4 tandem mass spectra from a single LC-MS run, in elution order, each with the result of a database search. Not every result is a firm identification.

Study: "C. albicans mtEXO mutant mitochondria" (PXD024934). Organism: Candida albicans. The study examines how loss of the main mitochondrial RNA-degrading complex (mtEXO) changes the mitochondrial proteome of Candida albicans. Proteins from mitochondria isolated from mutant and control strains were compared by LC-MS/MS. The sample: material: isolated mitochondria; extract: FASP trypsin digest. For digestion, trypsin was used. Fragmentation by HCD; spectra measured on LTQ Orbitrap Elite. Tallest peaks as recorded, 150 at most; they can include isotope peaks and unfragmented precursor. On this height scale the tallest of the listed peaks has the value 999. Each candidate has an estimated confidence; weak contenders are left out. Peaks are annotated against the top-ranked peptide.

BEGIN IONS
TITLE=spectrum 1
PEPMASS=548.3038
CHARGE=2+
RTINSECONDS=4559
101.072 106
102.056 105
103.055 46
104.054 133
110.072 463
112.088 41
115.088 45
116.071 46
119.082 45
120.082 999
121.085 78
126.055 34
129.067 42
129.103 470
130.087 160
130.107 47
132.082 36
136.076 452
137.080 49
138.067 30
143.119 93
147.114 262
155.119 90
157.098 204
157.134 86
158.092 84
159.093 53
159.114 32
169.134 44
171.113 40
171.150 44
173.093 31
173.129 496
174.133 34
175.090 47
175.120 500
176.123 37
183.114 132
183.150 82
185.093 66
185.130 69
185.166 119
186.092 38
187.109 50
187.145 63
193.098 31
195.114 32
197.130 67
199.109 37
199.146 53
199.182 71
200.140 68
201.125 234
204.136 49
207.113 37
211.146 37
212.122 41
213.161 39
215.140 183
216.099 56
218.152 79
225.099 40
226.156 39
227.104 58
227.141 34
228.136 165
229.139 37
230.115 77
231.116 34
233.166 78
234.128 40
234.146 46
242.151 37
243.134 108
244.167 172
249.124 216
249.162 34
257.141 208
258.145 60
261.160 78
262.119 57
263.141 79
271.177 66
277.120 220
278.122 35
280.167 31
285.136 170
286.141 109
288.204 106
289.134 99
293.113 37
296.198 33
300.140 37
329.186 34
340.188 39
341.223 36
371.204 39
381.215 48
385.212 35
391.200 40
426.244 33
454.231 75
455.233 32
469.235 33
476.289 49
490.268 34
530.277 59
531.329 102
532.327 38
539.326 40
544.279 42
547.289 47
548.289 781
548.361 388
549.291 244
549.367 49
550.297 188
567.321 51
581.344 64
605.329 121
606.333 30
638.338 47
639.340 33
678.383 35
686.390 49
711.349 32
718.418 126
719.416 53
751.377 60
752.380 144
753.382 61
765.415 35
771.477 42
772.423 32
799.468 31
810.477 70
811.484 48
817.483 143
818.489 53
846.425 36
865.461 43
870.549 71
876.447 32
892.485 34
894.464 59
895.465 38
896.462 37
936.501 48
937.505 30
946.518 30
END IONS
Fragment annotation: imm(E) 102.06, imm(R-NH3) 112.09, imm(F) 120.08, imm(F) isotope 121.09, y1-NH3 158.09, y1 175.12, y1 isotope 176.12, a2 249.12, y2-NH3 271.18, b2 277.12, b2 isotope 278.12, y2 288.20, y4 476.29, y5 605.33, y5 isotope 606.33, y6 718.42, y6 isotope 719.42, y7-H2O 799.47, y7 817.48, y7 isotope 818.49
Putative IDs:
* FEVIESTLR selected as M+2, probability 99%
Monoisotopic mass: 1092.5815 Da; Taxon: Candida albicans

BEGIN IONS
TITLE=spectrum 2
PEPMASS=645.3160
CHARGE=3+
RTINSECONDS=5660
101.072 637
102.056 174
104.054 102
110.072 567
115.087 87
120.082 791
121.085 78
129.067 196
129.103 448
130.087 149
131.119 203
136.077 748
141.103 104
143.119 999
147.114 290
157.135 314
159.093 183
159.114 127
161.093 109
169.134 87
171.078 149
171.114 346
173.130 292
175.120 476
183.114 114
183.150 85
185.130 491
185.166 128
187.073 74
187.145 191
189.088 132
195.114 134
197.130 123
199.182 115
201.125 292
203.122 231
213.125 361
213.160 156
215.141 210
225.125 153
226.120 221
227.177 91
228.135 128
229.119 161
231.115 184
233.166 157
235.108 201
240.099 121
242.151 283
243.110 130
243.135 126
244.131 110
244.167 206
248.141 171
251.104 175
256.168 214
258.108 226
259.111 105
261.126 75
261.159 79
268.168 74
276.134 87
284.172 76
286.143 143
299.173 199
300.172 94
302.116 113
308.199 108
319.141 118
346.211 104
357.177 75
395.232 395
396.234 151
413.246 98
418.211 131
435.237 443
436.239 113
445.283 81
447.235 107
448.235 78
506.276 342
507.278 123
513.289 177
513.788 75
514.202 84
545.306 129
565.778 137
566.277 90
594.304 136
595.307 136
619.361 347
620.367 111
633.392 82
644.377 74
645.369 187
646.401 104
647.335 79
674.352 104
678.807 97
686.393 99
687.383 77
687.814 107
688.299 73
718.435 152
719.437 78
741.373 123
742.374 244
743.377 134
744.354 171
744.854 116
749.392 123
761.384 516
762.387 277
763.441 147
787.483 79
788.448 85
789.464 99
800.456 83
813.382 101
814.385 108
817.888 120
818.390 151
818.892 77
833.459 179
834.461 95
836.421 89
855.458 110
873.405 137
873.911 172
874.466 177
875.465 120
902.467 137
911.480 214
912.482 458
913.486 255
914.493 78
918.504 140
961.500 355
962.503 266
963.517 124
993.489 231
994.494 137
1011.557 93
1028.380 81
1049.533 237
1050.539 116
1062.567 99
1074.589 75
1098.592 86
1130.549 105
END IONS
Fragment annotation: imm(Q) 101.07, imm(E) 102.06, imm(H) 110.07, imm(F) 120.08, imm(F) isotope 121.09, imm(Y) 136.08, a2 143.12, b2 171.11, y1 175.12, b3 299.17, y3-NH3 418.21, y3 435.24, y3 isotope 436.24, y4 506.28, y4 isotope 507.28, y9^2 565.78, y9^2 isotope 566.28, y5 619.36, y5 isotope 620.37, y11-H2O^2 678.81, y11^2 687.81, y6 718.44, y6 isotope 719.44, y12^2 744.35, y12^2 isotope 744.85, y13^2 817.89, y13^2 isotope 818.39, y13^2 2nd isotope 818.89, y7 833.46, y7 isotope 834.46, y14-NH3^2 873.41, y14-NH3^2 isotope 873.91, y8 993.49, y8 isotope 994.49, y9 1130.55
Putative IDs:
* AVQFIEDHC[+57.0215]DVLAPYR selected as M+1, probability 98%
Monoisotopic mass: 1931.9200 Da

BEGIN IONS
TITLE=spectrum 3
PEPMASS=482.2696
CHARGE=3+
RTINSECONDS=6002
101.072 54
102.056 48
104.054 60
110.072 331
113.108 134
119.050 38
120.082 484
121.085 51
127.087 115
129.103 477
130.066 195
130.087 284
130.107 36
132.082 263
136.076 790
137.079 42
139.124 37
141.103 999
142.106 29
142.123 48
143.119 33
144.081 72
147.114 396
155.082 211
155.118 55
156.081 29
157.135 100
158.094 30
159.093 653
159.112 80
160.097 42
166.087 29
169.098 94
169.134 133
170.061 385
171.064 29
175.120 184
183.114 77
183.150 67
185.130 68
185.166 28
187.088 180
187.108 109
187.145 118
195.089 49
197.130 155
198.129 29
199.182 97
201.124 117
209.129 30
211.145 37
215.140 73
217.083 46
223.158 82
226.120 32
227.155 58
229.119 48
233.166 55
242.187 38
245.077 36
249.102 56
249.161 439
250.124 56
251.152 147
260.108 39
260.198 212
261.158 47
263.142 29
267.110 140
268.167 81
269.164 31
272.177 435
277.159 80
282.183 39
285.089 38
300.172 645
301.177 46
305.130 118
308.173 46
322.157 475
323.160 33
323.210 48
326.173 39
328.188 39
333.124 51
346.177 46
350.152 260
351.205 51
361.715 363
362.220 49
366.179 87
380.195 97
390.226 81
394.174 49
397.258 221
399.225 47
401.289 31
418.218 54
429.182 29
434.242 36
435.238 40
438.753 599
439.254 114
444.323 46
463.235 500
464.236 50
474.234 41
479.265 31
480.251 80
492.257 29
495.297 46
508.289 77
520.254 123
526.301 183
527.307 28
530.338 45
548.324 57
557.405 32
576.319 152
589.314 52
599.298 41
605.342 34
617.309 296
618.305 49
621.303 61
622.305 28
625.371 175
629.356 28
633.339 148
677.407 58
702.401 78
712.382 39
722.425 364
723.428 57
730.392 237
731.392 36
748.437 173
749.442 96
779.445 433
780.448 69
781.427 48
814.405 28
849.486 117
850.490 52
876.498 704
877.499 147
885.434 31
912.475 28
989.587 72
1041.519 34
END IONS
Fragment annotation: y1-H2O 129.10, y1-NH3 130.09, y1-H2O isotope 130.11, y1 147.11, imm(W) 159.09, imm(W) isotope 160.10, y3^2 187.15, y2-H2O 242.19, y2 260.20, y4 444.32, y5 557.41, y12^2 629.36
Putative IDs:
* WDDGAKDVIAIIK selected as M+1, probability 60%

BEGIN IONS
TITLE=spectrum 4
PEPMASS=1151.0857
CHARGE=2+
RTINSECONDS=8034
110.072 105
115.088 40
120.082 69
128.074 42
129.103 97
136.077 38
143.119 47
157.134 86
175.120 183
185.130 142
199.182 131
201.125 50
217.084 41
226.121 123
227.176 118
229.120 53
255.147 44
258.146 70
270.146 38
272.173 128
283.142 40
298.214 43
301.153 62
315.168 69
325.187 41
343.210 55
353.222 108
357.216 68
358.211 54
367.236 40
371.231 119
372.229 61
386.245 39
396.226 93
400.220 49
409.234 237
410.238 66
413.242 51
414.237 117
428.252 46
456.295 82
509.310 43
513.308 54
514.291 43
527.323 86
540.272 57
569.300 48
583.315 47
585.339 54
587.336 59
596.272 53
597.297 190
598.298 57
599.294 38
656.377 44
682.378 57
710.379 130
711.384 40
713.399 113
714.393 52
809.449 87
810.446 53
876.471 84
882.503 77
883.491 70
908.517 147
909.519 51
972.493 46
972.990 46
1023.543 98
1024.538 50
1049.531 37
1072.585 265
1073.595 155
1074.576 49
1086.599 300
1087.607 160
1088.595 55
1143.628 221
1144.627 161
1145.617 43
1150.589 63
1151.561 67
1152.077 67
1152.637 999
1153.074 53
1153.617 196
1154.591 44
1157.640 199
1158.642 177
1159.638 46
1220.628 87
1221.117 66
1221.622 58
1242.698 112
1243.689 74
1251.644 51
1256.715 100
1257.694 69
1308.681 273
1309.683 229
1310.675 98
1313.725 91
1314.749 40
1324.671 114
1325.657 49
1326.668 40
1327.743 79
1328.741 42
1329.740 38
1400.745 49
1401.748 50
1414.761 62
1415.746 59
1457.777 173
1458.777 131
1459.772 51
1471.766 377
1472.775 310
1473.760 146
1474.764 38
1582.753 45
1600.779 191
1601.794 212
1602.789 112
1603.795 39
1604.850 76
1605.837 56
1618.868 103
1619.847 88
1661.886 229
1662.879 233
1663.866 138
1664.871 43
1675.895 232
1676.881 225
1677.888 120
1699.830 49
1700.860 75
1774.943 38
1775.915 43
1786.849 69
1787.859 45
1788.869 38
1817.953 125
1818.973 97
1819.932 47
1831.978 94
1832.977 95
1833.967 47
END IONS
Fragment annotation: imm(H) 110.07, imm(Y) 136.08, a2 157.13, y1 175.12, b2 185.13, b3 298.21, y3 409.23, y3 isotope 410.24, b4 413.24, b5 514.29, y4 540.27, b6-H2O 583.32, y5 597.30, y5 isotope 598.30, b7-H2O 682.38, y6 710.38, y6 isotope 711.38, y7 809.45, y7 isotope 810.45, y8 908.52, y8 isotope 909.52, y9 1023.54, y9 isotope 1024.54, b10 1049.53, precursor^2 1150.59, y11 1251.64, y12 1308.68, y12 isotope 1309.68, y14-H2O 1582.75, y14 1600.78, y14 isotope 1601.79, y14 2nd isotope 1602.79, y14 3rd isotope 1603.80
Putative IDs:
* ALIDTSVEYGVEDVVIGMPHR selected as M+1, probability 98%
Monoisotopic mass: 2299.1518 Da; Taxon: Candida albicans